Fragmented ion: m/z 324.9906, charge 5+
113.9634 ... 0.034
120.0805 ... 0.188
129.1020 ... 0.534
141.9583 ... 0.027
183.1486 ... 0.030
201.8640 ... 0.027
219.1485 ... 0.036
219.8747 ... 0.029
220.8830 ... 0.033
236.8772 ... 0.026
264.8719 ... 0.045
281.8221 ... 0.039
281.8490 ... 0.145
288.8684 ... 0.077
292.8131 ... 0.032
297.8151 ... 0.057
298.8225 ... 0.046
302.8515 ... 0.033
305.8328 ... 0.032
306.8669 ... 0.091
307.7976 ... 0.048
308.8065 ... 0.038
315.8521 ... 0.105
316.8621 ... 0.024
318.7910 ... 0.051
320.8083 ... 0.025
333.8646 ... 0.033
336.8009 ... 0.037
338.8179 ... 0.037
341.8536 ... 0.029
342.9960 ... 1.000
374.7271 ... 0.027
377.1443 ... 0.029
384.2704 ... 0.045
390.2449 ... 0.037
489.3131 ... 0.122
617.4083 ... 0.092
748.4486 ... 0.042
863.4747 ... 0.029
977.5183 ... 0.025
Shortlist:
1. GVIKVFNDMKVRKS (90%)
Mods: none
Chemical formula: C72H125N21O19S
Theoretical neutral mass: 1619.9181 Da
Error: -0.9 ppm
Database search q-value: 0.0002
Observed mass: 1619.917 Da
Identified fragments: 120.0805 (immonium F), 129.1020 (a2), 374.7271 (y6^2+), 377.1443 (int(FND)), 384.2704 (int(KVR)), 390.2449 (y3), 489.3131 (y4), 617.4083 (y5), 748.4486 (y6), 863.4747 (y7), 977.5183 (y8)

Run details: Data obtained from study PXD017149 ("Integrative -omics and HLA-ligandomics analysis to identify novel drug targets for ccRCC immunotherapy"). The sample was prepared from Homo sapiens. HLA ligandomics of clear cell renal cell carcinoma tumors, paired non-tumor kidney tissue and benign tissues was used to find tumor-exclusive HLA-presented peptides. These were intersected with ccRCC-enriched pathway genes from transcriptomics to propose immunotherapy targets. Experimental condition: material: tumor tissue; clinical group: clear cell renal cell carcinoma; extract: HLA class II peptides (Tü39 and L243 immunoprecipitation). Undigested sample; no protease applied. Recorded with HCD fragmentation (instrument: LTQ Orbitrap).